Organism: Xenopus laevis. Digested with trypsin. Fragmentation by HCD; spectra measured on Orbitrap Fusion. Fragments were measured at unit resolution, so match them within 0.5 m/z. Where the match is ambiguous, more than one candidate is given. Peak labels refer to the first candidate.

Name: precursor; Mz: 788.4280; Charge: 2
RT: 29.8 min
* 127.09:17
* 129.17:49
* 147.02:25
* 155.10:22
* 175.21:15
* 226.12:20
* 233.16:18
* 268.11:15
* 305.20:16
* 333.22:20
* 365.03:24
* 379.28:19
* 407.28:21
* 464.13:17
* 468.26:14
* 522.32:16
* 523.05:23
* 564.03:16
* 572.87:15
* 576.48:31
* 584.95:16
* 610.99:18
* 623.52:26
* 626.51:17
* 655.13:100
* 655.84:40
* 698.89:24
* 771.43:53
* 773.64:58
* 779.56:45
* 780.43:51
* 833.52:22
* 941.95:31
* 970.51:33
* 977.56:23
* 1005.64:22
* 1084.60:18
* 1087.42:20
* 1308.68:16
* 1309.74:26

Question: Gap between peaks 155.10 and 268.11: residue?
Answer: Spacing 113.01 -> leucine or isoleucine (L/I), residue mass 113.08.

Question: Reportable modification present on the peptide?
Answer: No reportable modification.

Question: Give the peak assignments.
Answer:
147.02 → y1+
333.22 → y3+
833.52 → y8+
970.51 → y9+
1308.68 → y12+
655.13 → y12++
155.10 → b2+
268.11 → b3+
365.03 → b4+
129.17 → y1-H2O+
127.09 → a2+
779.56 → precursor-H2O++

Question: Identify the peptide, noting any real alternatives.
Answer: GPLPQIHSTALQGEK - secure

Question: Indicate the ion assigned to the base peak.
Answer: You are looking at y12++ at m/z 655.13, which corresponds to the last 12 residues (PQIHSTALQGEK), charge 2+.

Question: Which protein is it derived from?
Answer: acetyl-CoA carboxylase (acaca.S, A0A1L8H7I7), residues 834 to 848.

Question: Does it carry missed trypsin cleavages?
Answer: Missed sites: 0.